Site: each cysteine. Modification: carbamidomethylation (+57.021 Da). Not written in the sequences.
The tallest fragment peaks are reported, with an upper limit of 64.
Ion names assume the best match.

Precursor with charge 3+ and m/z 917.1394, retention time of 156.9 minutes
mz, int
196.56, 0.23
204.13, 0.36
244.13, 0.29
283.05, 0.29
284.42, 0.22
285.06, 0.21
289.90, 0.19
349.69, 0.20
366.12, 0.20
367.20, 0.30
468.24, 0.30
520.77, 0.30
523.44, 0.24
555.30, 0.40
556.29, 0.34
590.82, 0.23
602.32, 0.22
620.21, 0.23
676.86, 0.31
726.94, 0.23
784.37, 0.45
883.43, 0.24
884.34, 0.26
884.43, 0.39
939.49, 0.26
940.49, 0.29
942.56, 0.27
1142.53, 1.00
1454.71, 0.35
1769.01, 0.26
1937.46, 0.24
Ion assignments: 204.13 is y_2 | 244.13 is b_3 | 367.20 is y_3 | 468.24 is y_4 | 784.37 is y_7 | 883.43 is y_8 | 1142.53 is y_11 | 1454.71 is y_15
ID: TAAPGGGSVSAAIAALGAALGAMVGQMTYGK
Confidence in the match: highly likely
Modified residues: none; Explained intensity: 35%; Organism: Sparus aurata; Neutral mass: 2748.396 Da

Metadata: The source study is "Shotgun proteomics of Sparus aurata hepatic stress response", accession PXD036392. Sample species: Sparus aurata. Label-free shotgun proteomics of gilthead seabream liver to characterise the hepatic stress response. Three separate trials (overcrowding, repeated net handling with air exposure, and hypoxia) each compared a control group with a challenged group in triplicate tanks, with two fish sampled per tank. Conditions of this sample: material: liver; trial: overcrowding; time: 54 days. Cleaved with trypsin. Tandem mass spectra were obtained on Q Exactive.